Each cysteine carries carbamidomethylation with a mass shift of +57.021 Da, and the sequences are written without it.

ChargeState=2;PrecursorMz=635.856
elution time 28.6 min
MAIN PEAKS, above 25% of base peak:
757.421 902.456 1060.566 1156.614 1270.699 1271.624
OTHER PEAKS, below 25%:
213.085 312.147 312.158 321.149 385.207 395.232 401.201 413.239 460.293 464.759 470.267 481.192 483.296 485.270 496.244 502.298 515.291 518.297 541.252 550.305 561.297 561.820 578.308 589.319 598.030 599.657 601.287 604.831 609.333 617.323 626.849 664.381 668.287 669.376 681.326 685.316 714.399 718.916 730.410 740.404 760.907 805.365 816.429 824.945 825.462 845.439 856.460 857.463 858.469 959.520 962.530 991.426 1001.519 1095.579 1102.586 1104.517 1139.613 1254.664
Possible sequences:
1) IPTTTPAETLAR 99%
Chemical formula: C55H95N15O19
Matched intensity: 38%
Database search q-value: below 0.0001
Protein match: fructokinase (CCNA_01192, A0A0H3C5W7)
Residues: 36-47
Observed mass: 1269.697 Da
Order not shown by the fragments: I1-P2, P6-E8, T9-R12
Annotation:
ion	m/z
y4	460.293
y7	757.421
y8	858.469
y9	959.520
y10	1060.566
b4	413.239
y7-17	740.404
y11-18	1139.613
b4-18	395.232
precursor-18^2+	626.849
precursor	1270.699
int PTTT	401.201
Looks chimeric with: VATVGDIDANVAK, charge 2, m/z 636.84; its peaks: y5 502.298, y6 617.323, y7 730.410, y8 845.439, y9 902.456

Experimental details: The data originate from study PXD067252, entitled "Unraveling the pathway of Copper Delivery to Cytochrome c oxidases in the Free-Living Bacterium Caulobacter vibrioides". Sample from Caulobacter vibrioides NA1000. The peptides come from proteins digested with trypsin. Note that the instrument was timsTOF Pro.